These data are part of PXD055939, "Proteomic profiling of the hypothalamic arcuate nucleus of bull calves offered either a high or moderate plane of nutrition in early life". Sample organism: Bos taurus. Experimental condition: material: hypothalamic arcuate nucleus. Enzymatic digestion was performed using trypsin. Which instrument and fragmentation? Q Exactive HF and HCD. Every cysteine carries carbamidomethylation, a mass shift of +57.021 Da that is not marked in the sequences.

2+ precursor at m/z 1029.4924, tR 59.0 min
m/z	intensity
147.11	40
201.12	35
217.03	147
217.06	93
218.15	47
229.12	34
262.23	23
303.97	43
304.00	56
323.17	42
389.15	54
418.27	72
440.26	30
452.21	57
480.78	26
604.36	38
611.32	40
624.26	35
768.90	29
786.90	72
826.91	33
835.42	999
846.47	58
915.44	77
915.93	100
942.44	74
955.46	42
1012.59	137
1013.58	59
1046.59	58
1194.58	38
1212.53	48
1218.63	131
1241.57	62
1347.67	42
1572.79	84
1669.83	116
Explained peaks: 147.11: y_1, 201.12: a_2, 218.15: y_2, 229.12: b_2, 389.15: b_3, 418.27: y_4, 452.21: internal PPQE, 604.36: y_6, 624.26: internal PPQEGD, 786.90: y_16++, 826.91: y_17-NH3++, 835.42: y_17++, 846.47: y_9, 915.44: y_18++, 1046.59: y_11, 1212.53: b_11, 1218.63: y_13, 1347.67: y_14, 1572.79: y_16, 1669.83: y_17
Best candidate: DICPPQEGDSLGGQSVSLAK [99%]
Modified residues: only the fixed ones; Elemental formula: C85H140N24O33S; Monoisotopic mass: 2056.9735 Da; Precursor mass error: -1.6 ppm; Explained intensity: 67%; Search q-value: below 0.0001; Protein match: Ankyrin 2 (ANK2, A0AAA9T728); Protein positions: 2366-2385; Protein's organism: Bos taurus; Measured neutral mass: 2056.970 Da; Stretches of unproven order: D1-I2, P5-Q6, G8-D9, S10-L11, G12-Q14, S15-V16, S17-L18